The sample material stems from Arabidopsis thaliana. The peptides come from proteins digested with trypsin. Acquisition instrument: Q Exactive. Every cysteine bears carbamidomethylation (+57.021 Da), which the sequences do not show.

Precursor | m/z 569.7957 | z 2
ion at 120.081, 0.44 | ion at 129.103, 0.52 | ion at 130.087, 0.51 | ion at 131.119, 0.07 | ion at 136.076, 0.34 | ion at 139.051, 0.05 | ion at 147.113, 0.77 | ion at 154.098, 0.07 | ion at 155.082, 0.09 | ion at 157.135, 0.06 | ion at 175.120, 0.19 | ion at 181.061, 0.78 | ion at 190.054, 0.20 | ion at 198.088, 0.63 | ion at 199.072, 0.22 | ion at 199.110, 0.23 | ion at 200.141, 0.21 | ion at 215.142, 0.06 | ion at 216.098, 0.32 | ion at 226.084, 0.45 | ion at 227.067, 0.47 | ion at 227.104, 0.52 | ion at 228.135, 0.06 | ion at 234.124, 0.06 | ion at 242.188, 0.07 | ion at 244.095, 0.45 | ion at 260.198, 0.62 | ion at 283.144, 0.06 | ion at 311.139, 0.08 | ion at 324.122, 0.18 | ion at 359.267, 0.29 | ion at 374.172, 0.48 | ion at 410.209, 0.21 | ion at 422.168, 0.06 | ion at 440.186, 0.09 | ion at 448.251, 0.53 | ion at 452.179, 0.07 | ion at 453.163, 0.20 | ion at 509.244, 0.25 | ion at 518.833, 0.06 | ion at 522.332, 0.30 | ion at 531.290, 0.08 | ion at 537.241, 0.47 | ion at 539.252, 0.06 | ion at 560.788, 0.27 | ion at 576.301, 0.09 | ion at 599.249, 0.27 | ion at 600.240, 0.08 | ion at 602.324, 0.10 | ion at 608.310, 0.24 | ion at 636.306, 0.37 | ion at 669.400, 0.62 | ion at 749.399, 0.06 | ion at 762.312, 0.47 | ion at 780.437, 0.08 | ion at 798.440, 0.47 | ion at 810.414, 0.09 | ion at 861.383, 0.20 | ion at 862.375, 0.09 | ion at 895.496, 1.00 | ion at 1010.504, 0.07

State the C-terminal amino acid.
K (lysine).

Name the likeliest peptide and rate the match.
QDPEFYVLK
ID confidence: 0.99
Could also be: nothing close

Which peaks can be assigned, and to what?
895.496,y7
147.113,y1
260.198,y2
669.400,y5
448.251,y7(2+)
227.104,internal-PE
129.103,y1-H2O
130.087,y1-NH3
374.172,internal-PEF
762.312,b6-H2O
798.440,y6
227.067,b2-NH3
226.084,b2-H2O
244.095,b2
120.081,Imm-F
636.306,internal-PEFYV
136.076,Imm-Y
216.098,a2
522.332,y4
359.267,y3
599.249,b5-H2O
560.788,prec-H2O(2+)
199.110,internal-PE-CO
410.209,internal-FYV
861.383,b7-H2O
453.163,b4-NH3
324.122,b3-NH3
440.186,internal-EFY
862.375,b7-NH3
600.240,b5-NH3
780.437,y6-H2O
311.139,internal-FY
242.188,y2-H2O
452.179,b4-H2O
539.252,internal-EFYV
283.144,internal-FY-CO